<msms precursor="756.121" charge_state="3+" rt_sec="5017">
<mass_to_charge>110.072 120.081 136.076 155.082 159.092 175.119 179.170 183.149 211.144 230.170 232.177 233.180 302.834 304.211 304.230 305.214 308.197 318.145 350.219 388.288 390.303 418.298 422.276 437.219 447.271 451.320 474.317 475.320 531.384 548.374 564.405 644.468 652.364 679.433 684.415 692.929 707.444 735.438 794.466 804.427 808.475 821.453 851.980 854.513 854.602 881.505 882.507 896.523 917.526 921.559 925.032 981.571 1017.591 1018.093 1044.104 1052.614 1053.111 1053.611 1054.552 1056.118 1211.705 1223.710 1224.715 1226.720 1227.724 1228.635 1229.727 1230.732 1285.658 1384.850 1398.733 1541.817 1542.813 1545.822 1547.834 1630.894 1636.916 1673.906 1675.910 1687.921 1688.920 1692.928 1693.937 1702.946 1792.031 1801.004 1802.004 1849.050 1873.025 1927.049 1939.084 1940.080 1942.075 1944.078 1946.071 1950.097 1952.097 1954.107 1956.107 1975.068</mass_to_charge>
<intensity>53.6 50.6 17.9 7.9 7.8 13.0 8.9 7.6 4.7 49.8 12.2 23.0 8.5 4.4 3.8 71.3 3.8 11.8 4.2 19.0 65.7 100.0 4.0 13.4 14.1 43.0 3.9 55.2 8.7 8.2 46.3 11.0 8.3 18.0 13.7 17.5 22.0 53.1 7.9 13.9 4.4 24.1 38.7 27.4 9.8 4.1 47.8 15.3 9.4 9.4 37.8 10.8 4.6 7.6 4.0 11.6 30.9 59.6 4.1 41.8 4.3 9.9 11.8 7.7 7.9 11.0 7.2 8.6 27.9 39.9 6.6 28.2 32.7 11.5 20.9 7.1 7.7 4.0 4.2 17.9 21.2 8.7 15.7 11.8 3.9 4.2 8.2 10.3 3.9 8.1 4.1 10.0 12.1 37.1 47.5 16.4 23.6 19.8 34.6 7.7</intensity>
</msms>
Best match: [TMTpro]-IGPYFPPLRLEDLK[TMTpro]
Reliability: 0.99
Modifications: a TMTpro tag on the N-terminus and a TMTpro tag on K14; Elemental formula: C96[13C]14H174N20[15N]4O26; Share of listed intensity explained: 44%
Marked peaks: y1 (451.320), y2 (564.405), y3 (679.433), y4 (808.475), y5 (921.559), y9 (1384.850), y9²⁺ (692.929), y12 (1792.031), y12²⁺ (896.523), y13 (1849.050), y13²⁺ (925.032), b1 (418.298), b2 (475.320), b4 (735.438), b5 (882.507), b11²⁺ (794.466), b12 (1702.946), b12²⁺ (851.980), y9-NH3²⁺ (684.415), a1 (390.303), a4 (707.444), a5 (854.513), int PPL (308.197), int GPY (318.145), imm. F (120.081), imm. Y (136.076), intact tag (305.214)

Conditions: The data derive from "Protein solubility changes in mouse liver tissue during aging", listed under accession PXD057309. Source species: Mus musculus. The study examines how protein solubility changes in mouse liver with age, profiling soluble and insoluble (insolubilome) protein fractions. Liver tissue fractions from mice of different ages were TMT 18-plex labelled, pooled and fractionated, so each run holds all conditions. Sample details: run type: fraction series; material: liver; fraction: 15. Proteins were proteolysed with trypsin. Spectra from Orbitrap Exploris 480, fragmentation method HCD.